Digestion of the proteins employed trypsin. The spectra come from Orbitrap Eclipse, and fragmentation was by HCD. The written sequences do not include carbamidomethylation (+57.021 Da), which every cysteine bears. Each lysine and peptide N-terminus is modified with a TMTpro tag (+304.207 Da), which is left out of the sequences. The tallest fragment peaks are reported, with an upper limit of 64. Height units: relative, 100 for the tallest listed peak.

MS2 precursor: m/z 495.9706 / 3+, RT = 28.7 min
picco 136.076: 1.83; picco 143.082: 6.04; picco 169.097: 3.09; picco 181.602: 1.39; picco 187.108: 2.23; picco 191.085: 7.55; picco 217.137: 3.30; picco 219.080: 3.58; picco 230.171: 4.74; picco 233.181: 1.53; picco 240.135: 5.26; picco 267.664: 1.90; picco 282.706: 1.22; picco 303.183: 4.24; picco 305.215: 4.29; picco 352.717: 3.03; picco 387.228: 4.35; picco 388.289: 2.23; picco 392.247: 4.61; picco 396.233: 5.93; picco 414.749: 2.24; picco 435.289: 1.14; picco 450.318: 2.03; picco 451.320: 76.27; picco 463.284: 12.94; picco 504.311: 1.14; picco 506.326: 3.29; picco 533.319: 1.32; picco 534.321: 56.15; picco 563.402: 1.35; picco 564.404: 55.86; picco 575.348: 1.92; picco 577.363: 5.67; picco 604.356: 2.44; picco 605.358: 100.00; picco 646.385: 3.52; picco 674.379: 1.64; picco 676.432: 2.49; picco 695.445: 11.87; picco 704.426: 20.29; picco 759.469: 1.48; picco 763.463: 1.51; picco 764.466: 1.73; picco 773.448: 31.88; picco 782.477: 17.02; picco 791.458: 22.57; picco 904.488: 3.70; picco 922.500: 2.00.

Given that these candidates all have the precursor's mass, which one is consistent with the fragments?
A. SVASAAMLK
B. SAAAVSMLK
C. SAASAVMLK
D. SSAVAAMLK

SAAAVSMLK, candidate B. Match counts for b and y ions: 7 for A, 12 for B, 9 for C and 8 for D.

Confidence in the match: 99%
Peak annotations: 143.08 (int AA); 169.10 (int VS-H2O); 187.11 (int VS); 191.09 (int SM-CO); 219.08 (int SM); 282.71 (y2²⁺); 305.22 (whole tag); 392.25 (b1); 435.29 (a2); 451.32 (y1); 463.28 (b2); 506.33 (a3); 534.32 (b3); 564.40 (y2); 577.36 (a4); 605.36 (b4); 676.43 (a5); 695.45 (y3); 704.43 (b5); 763.46 (a6); 764.47 (y4-H2O); 773.45 (b6-H2O); 782.48 (y4); 791.46 (b6); 904.49 (b7-H2O); 922.50 (b7)